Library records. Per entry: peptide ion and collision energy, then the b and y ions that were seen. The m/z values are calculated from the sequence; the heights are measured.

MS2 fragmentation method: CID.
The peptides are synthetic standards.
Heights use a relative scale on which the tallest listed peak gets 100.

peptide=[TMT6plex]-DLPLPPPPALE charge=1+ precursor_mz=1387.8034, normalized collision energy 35
{429.234, 1} "y4";{458.281, 7} "b2";{526.287, 26} "y5";{555.334, 7} "b3";{623.340, 14} "y6";{668.418, 39} "b4";{720.393, 100} "y7";{765.471, 13} "b5";{862.524, 6} "b6";{930.529, 5} "y9";
{959.576, 2} "b7";{1043.614, 6} "y10";{1127.666, 8} "b9";{1240.750, 33} "b10"

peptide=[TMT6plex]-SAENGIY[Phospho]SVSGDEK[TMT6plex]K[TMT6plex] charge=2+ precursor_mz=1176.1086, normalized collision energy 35
{376.276, 7} "y1";{388.239, 5} "b2";{517.282, 15} "b3";{610.866, 1} "y7^2+";{631.325, 18} "b4";{688.346, 13} "b5";{733.534, 23} "y2";{801.430, 19} "b6";{832.439, 1} "y10^2+";{860.950, 4} "y11^2+";
{862.576, 100} "y3";{917.971, 7} "y12^2+";{977.603, 8} "y4";{982.493, 2} "y13^2+";{988.474, 9} "b14^2+";{1018.011, 6} "y14^2+";{1034.625, 26} "y5";{1044.460, 11} "b7";{1121.657, 40} "y6";{1131.492, 37} "b8";
{1220.725, 10} "y7";{1230.561, 11} "b9";{1307.757, 18} "y8";{1317.593, 2} "b10";{1374.614, 4} "b11";{1489.641, 60} "b12";{1550.787, 9} "y9";{1618.683, 9} "b13";{1663.871, 3} "y10";{1720.892, 12} "y11";
{1834.935, 8} "y12";{1975.941, 5} "b14"

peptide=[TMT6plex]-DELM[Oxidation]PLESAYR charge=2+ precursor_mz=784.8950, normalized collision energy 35
{345.197, 48} "b1";{409.219, 7} "y3";{474.240, 56} "b2";{496.251, 100} "y4";{587.324, 44} "b3";{625.294, 11} "y5";{734.359, 78} "b4";{738.378, 7} "y6";{835.431, 70} "y7";{944.496, 7} "b6";
{982.466, 15} "y8";{1073.539, 48} "b7";{1095.550, 26} "y9";{1160.571, 22} "b8";{1224.593, 15} "y10";{1231.608, 7} "b9";{1394.671, 11} "b10"

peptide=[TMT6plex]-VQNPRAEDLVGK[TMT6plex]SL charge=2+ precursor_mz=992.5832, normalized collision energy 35
{329.239, 3} "b1";{457.297, 6} "b2";{570.304, 5} "b8^2+";{571.340, 12} "b3";{576.392, 3} "y3";{633.413, 17} "y4";{668.393, 1} "b4";{704.891, 1} "b11^2+";{707.417, 8} "y11^2+";{732.482, 11} "y5";
{764.438, 3} "y12^2+";{824.494, 5} "b5";{828.468, 3} "y13^2+";{845.566, 82} "y6";{883.520, 39} "b12^2+";{895.531, 4} "b6";{927.036, 11} "b13^2+";{960.593, 21} "y7";{1024.574, 12} "b7";{1089.635, 3} "y8";
{1139.601, 100} "b8";{1160.672, 7} "y9";{1252.685, 5} "b9";{1351.753, 11} "b10";{1408.775, 5} "b11";{1413.826, 8} "y11";{1527.869, 2} "y12";{1655.928, 2} "y13"

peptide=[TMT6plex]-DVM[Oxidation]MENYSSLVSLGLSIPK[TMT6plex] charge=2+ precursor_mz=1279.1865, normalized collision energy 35
{376.276, 11} "y1";{444.266, 5} "b2";{473.328, 100} "y2";{571.871, 2} "y9^2+";{586.413, 11} "y3";{591.301, 4} "b3";{628.413, 2} "y10^2+";{673.445, 14} "y4";{715.445, 2} "y12^2+";{722.341, 6} "b4";
{786.529, 7} "y5";{843.550, 32} "y6";{851.384, 9} "b5";{918.519, 2} "y15^2+";{956.634, 12} "y7";{965.427, 11} "b6";{984.040, 1} "y16^2+";{1043.666, 41} "y8";{1057.557, 2} "y17^2+";{1107.092, 2} "y18^2+";
{1128.490, 13} "b7";{1142.735, 14} "y9";{1215.522, 44} "b8";{1255.819, 8} "y10";{1302.554, 5} "b9";{1342.851, 8} "y11";{1415.638, 9} "b10";{1429.883, 9} "y12";{1514.707, 27} "b11";{1592.946, 5} "y13";
{1601.739, 6} "b12";{1706.989, 5} "y14";{1714.823, 5} "b13";{1771.844, 4} "b14";{1836.032, 6} "y15";{1884.928, 6} "b15";{1967.072, 1} "y16";{1971.960, 5} "b16"

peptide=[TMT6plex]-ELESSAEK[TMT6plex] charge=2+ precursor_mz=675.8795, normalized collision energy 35
{332.197, 2} "y4^2+";{359.213, 70} "b1";{375.713, 3} "y5^2+";{376.276, 67} "y1";{472.297, 46} "b2";{496.777, 1} "y7^2+";{505.318, 30} "y2";{576.355, 29} "y3";{601.339, 100} "b3";{663.387, 36} "y4";
{688.371, 20} "b4";{750.419, 94} "y5";{775.404, 20} "b5";{846.441, 14} "b6";{879.462, 63} "y6";{975.483, 64} "b7";{992.546, 67} "y7"

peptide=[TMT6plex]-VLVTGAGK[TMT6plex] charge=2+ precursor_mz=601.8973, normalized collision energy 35
{329.239, 64} "b1";{331.705, 4} "y5^2+";{376.276, 30} "y1";{433.297, 24} "y2";{437.782, 13} "y7^2+";{442.323, 69} "b2";{504.334, 20} "y3";{541.391, 77} "b3";{561.356, 50} "y4";{642.439, 32} "b4";
{662.403, 100} "y5";{699.460, 15} "b5";{761.472, 53} "y6";{770.497, 21} "b6";{827.519, 8} "b7";{874.556, 84} "y7"

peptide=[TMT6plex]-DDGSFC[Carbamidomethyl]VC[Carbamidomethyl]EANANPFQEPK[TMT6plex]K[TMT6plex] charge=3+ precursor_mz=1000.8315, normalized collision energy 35
{345.197, 7} "b1";{376.276, 16} "y1";{415.797, 28} "y3^2+";{460.224, 28} "b2";{480.318, 5} "y4^2+";{517.246, 4} "b3";{544.347, 8} "y5^2+";{604.278, 11} "b4";{617.882, 7} "y6^2+";{666.408, 61} "y7^2+";
{723.429, 29} "y8^2+";{733.534, 10} "y2";{751.346, 20} "b5";{758.948, 19} "y9^2+";{815.969, 14} "y10^2+";{830.586, 100} "y3";{851.488, 17} "y11^2+";{911.377, 31} "b6";{916.009, 5} "y12^2+";{959.629, 34} "y4";
{1010.445, 35} "b7";{1045.559, 6} "y14^2+";{1087.688, 18} "y5";{1125.574, 8} "y15^2+";{1170.476, 14} "b8";{1199.108, 7} "y16^2+";{1234.756, 12} "y6";{1242.624, 3} "y17^2+";{1271.135, 41} "y18^2+";{1299.518, 23} "b9";
{1313.109, 12} "b19^2+";{1328.649, 12} "y19^2+";{1331.809, 61} "y7";{1370.555, 17} "b10";{1445.852, 13} "y8";{1484.598, 13} "b11";{1516.889, 4} "y9";{1555.635, 15} "b12";{1630.932, 3} "y10";{1669.678, 29} "b13";
{1701.969, 1} "y11";{1913.800, 2} "b15"

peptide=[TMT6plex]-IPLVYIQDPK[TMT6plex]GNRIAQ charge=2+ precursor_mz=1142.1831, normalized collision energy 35
{343.254, 4} "b1";{553.391, 3} "b3";{556.841, 4} "y8^2+";{652.460, 9} "b4";{658.363, 1} "y6";{815.523, 7} "b5";{816.457, 4} "y12^2+";{928.607, 7} "b6";{971.060, 32} "y15^2+";{977.088, 2} "b13^2+";
{1033.630, 3} "b14^2+";{1056.666, 5} "b7";{1069.149, 6} "b15^2+";{1112.674, 100} "y8";{1171.692, 53} "b8";{1227.701, 4} "y9";{1355.759, 3} "y10";{1468.843, 4} "y11";{1626.003, 1} "b10";{1631.907, 6} "y12";
{1730.975, 1} "y13";{1941.112, 15} "y15"

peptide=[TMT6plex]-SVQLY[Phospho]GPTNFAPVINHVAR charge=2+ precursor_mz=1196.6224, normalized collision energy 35
{416.271, 12} "b2";{482.283, 8} "y4";{544.329, 37} "b3";{562.322, 3} "y10^2+";{596.326, 19} "y5";{619.344, 1} "y11^2+";{657.413, 34} "b4";{669.867, 2} "y12^2+";{709.410, 23} "y6";{746.905, 1} "y14^2+";
{808.479, 3} "y7";{868.419, 5} "y15^2+";{900.443, 36} "b5";{905.532, 100} "y8";{924.961, 3} "y16^2+";{957.464, 20} "b6";{976.569, 49} "y9";{988.991, 3} "y17^2+";{1038.525, 9} "y18^2+";{1054.517, 2} "b7";
{1109.567, 14} "b18^2+";{1123.637, 25} "y10";{1155.565, 20} "b8";{1237.680, 16} "y11";{1269.608, 16} "b9";{1338.728, 5} "y12";{1416.676, 22} "b10";{1435.781, 18} "y13";{1487.713, 52} "b11";{1492.802, 41} "y14";
{1584.766, 1} "b12";{1683.834, 9} "b13";{1735.832, 20} "y15";{1796.919, 6} "b14";{1848.916, 11} "y16";{1910.961, 2} "b15"

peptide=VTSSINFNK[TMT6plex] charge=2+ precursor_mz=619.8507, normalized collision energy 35
{201.123, 1} "b2";{288.155, 2} "b3";{375.187, 5} "b4";{376.276, 45} "y1";{476.277, 5} "y6^2+";{488.271, 15} "b5";{490.319, 76} "y2";{519.793, 31} "y7^2+";{570.317, 14} "y8^2+";{602.314, 56} "b6";
{637.387, 43} "y3";{749.383, 12} "b7";{751.430, 100} "y4";{863.426, 11} "b8";{864.514, 18} "y5";{951.546, 9} "y6";{1038.578, 8} "y7"

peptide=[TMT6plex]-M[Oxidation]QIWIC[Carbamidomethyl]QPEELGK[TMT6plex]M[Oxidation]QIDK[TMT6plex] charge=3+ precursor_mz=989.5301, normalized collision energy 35
{376.276, 60} "y1";{768.447, 20} "y9^2+";{881.495, 40} "y11^2+";{917.512, 20} "b5";{945.524, 20} "y12^2+";{1025.539, 20} "y13^2+";{1044.555, 20} "b13^2+";{1175.121, 60} "y15^2+";{1205.601, 20} "b7";{1231.663, 40} "y16^2+";
{1296.157, 100} "b17^2+"